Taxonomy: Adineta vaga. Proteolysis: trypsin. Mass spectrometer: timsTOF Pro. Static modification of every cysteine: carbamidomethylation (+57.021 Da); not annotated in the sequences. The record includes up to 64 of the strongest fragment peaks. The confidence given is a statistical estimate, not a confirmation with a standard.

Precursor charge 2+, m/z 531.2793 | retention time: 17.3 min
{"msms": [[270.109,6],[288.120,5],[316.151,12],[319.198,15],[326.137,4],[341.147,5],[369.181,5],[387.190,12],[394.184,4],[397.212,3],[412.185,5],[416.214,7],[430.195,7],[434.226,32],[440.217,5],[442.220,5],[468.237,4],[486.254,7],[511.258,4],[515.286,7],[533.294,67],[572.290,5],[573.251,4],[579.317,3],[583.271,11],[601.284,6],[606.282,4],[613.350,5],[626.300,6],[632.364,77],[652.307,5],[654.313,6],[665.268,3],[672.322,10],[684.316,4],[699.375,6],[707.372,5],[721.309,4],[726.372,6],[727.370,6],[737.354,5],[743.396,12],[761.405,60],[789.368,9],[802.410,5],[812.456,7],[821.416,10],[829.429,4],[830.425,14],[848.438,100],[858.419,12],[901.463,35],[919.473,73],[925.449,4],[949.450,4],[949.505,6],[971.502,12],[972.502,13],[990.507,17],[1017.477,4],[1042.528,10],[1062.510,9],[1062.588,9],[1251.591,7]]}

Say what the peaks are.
{"internal-ASE-H2O": 270.109, "internal-ASE": 288.120, "b(5)-H2O": 412.185, "y(8)-NH3 2+": 416.214, "b(5)": 430.195, "y(5)-H2O": 515.286, "y(5)": 533.294, "y(6)": 632.364, "y(7)-H2O": 743.396, "y(7)": 761.405, "y(8)-H2O": 830.425, "y(8)": 848.438, "y(9)-H2O": 901.463, "y(9)": 919.473, "y(10)-H2O": 972.502, "y(10)": 990.507}

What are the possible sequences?
AAASEVTDVAK (near certain)
Another precursor seems to contribute: SLDAMSAHVK, 2+, precursor 529.77. Ions: b(3) 316.151, b(4) 387.190, y(8) 858.419, y(9) 971.502